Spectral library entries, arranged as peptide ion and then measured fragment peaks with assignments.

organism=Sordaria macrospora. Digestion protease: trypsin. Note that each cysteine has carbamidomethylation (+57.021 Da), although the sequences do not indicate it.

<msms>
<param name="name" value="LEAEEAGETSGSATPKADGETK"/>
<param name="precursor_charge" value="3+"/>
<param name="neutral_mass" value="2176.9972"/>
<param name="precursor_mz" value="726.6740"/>
<mz>243.1333 845.4390 215.1391 201.0867 1161.5779 1248.5994 946.4763 1349.6389 248.1603 314.1712 803.8839 768.3597 434.2229 330.1294 1104.5442 1535.7047 1017.5073 312.1174 173.0922 968.4380 187.0708 620.2869 259.0919 443.2125 675.3224 183.0757 530.2123 868.4032 598.2842 1102.5048 241.0805 699.3265 226.1568 827.4233 572.2506 846.4273 258.1086 1893.6007 928.4733 1630.9725 845.2678 288.1189 624.8074 341.1461 514.2546 359.1561 401.1640 455.6264 579.2719 549.2513 441.1624 298.0438 288.7981 439.2779 419.7299 357.1387 153.2369 155.2691 153.4209 211.6527</mz>
<h>1.00 0.90 0.87 0.47 0.46 0.46 0.36 0.35 0.34 0.33 0.33 0.31 0.27 0.24 0.22 0.21 0.19 0.17 0.17 0.16 0.14 0.14 0.13 0.12 0.10 0.10 0.09 0.09 0.09 0.08 0.07 0.07 0.06 0.06 0.06 0.06 0.06 0.06 0.05 0.05 0.04 0.04 0.04 0.04 0.04 0.04 0.04 0.04 0.04 0.03 0.03 0.03 0.03 0.03 0.03 0.03 0.03 0.03 0.03 0.03</h>
<assignment>"b2" "y8" "a2" "internal EA" "y12" "y13" "y9" "y14" "y2" "b3" "y17++" "y16++" "y4" "internal EAE" "y11" "y16" "y10" "internal EAE-H2O" "internal AT" "y20++" "internal GE" "y6" "internal EE" "b4" "y14++" "internal EA-H2O" "" "y18++" "internal PKADGE" "" "internal EE-H2O" "" "" "y8-H2O" "b5" "" "internal EAG" "" "y9-H2O" "" "" "internal GET" "y13++" "" "" "internal AGET" "internal AEEA" "" "" "y5" "" "" "" "" "" "" "" "" "" ""</assignment>
</msms>
Assignment confidence: very high

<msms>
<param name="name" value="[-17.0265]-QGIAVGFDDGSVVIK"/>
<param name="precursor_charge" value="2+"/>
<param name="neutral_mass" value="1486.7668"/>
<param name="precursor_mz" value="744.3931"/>
<mz>353.1815 1036.5312 282.1442 325.1863 254.1494 424.2570 833.4490 602.3872 359.2641 452.2481 129.1023 120.0774 832.4360 147.1129 1136.5862 260.1968 143.1180 136.0754 130.0860 979.5030 777.3375 509.2732 660.2664 198.4938 759.3270 717.4117 458.3325 1019.5216 601.2887 126.4468 159.0915 171.1122 643.2394 458.2246 126.4638 872.4113 343.1928 175.1196 126.4244 510.2669 301.8409 661.2592 481.2719 201.1231 177.1008 197.1273 211.1836 185.0924 169.0973 486.0215 228.1350 359.1552 299.8650 157.0981 261.1235 267.9039 155.0806 177.8268 459.3417</mz>
<h>1.00 0.62 0.58 0.35 0.24 0.16 0.15 0.14 0.13 0.12 0.12 0.11 0.11 0.10 0.10 0.09 0.07 0.07 0.06 0.06 0.05 0.05 0.05 0.03 0.03 0.03 0.03 0.03 0.03 0.02 0.02 0.02 0.02 0.02 0.02 0.02 0.02 0.02 0.02 0.02 0.02 0.02 0.02 0.02 0.02 0.01 0.01 0.01 0.01 0.01 0.01 0.01 0.01 0.01 0.01 0.01 0.01 0.01 0.01</h>
<assignment>"b4" "y10" "b3" "a4" "a3" "a5" "" "y6" "y3" "b5" "y1-H2O" "" "y8" "y1" "" "y2" "internal GI-CO" "" "y1-NH3" "y9" "" "b6" "" "" "" "y7" "y4" "" "" "" "" "internal GI" "" "" "" "" "" "" "" "" "" "" "" "" "" "" "" "" "" "" "internal AVG" "internal DGSV" "" "internal VG" "" "" "" "" ""</assignment>
</msms>
Assignment confidence: very high

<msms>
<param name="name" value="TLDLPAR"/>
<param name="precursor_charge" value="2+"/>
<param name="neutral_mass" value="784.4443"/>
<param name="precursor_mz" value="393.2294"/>
<mz>187.1440 571.3197 86.0969 456.2921 343.2084 215.1389 175.1190 326.1815 330.1656 74.0603 101.0712 183.1127 185.1645 72.0813 201.1233 509.2827 139.1229 199.1808 285.2277 229.1176 129.1022 84.0449 110.0712 84.0813 227.1753 255.1445 567.3340 169.0969 213.1594 147.1126 142.1228 169.1339 136.0755 56.0492 120.0807 624.3099 102.0548</mz>
<h>1.00 0.46 0.37 0.32 0.21 0.13 0.09 0.09 0.08 0.08 0.08 0.07 0.06 0.06 0.06 0.06 0.05 0.04 0.04 0.03 0.03 0.03 0.02 0.02 0.02 0.02 0.02 0.02 0.02 0.01 0.01 0.01 0.01 0.01 0.01 0.01 0.01</h>
<assignment>"a2" "y5" "Imm-L/I" "y4" "y3" "b2" "y1" "y3-NH3" "b3" "a1" "" "" "" "" "internal LD-CO" "" "" "" "" "internal LD" "" "" "" "" "" "" "" "internal PA" "" "" "" "" "" "" "" "" ""</assignment>
</msms>
Assignment confidence: very high

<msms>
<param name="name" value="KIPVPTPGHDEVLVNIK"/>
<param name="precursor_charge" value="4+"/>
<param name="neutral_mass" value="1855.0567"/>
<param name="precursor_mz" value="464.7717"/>
<mz>1220.6622 438.3070 1331.6923 586.3915 1066.5864 473.3073 129.0972 169.1334 929.5310 374.2388 410.3123 1123.6033 590.4016 293.2174 611.3365 421.2789 197.1292 197.1640 961.4650 666.8516 339.2386 748.3601 814.5049 393.2851 171.1125 635.2772 685.4630 181.1329 327.2023 130.0861 242.1854 536.2094 260.1965 746.3088 407.1664 322.2114 518.1980 225.1586 847.4258 744.3439 214.1184 224.1748 357.2112 199.1076 647.2415 153.1020 1153.5935 401.2139 185.1642 200.1390 716.2966 859.3900 534.2990 157.1334 181.0968 701.3798 292.1411 686.4561 1136.5725 253.0928 1321.7208 573.3755 912.4359 425.3120</mz>
<h>1.00 0.92 0.72 0.47 0.47 0.45 0.43 0.37 0.35 0.34 0.31 0.29 0.28 0.28 0.25 0.25 0.23 0.21 0.21 0.21 0.20 0.20 0.20 0.19 0.18 0.18 0.17 0.17 0.17 0.15 0.14 0.14 0.14 0.14 0.14 0.14 0.13 0.13 0.12 0.11 0.11 0.11 0.11 0.11 0.10 0.10 0.09 0.09 0.09 0.09 0.08 0.08 0.08 0.08 0.08 0.07 0.07 0.07 0.07 0.07 0.07 0.06 0.06 0.06</h>
<assignment>"y11" "b4" "" "y5" "y9" "y4" "" "internal PV-CO" "y8" "y3" "a4" "y10" "" "" "" "b4-NH3" "internal PV" "" "" "" "b3" "" "y7" "" "internal PT-CO" "internal PGHDEV" "y6" "" "internal LVN" "y1-NH3" "b2" "internal PGHDE" "y2" "" "internal PGHD" "b3-NH3" "" "b2-NH3" "" "" "internal VN" "b2-H2O" "y3-NH3" "internal PT" "" "" "b11-H2O" "" "" "" "" "" "" "" "internal PT-H2O" "" "internal PGH" "" "" "internal HD" "y12" "" "" ""</assignment>
</msms>
Assignment confidence: very high